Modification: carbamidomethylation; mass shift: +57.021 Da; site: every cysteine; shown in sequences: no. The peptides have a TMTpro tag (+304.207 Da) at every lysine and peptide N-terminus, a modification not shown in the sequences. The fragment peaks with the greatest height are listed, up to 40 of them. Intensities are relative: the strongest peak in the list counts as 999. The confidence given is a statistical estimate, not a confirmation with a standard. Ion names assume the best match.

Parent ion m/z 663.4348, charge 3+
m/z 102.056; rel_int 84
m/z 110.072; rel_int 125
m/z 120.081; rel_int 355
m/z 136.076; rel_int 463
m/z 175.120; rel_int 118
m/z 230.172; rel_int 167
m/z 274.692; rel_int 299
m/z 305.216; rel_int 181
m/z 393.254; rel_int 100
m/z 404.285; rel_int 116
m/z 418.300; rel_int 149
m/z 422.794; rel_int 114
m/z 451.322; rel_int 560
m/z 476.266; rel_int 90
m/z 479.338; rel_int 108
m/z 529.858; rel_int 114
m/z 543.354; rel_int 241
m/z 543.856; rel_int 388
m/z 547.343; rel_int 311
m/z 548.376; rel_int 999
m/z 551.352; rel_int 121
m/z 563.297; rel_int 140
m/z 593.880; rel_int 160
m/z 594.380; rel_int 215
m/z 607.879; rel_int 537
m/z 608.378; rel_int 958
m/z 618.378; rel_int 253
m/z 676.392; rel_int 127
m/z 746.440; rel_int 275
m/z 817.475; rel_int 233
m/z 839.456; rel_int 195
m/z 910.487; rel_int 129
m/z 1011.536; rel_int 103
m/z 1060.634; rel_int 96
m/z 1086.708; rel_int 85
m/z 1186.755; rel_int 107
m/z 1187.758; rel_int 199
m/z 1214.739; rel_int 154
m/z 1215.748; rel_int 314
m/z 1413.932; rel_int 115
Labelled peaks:
102.056,immonium E
274.692,y2(2+)
305.216,whole tag
451.322,y1
543.354,b7(2+)
548.376,y2
607.879,b8(2+)
1186.755,a8
1214.739,b8
Candidate: RGIVLLEELLPK (0.90)
Modifications: only the fixed ones; Formula: C80[13C]14H164N18[15N]4O23; Calculated mass: 1987.2691 Da; Precursor mass error: +6.8 ppm; Explained intensity: 33%; Taxon: Mus musculus; Observed mass: 1987.283 Da

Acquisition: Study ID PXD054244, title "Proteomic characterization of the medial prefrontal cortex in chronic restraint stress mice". Species: Mus musculus. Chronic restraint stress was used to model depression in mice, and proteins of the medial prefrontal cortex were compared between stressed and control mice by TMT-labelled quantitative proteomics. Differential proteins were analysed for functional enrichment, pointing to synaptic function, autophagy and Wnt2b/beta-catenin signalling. Sample details: material: medial prefrontal cortex. enzyme=trypsin. For these measurements the instrument was Orbitrap Fusion Lumos.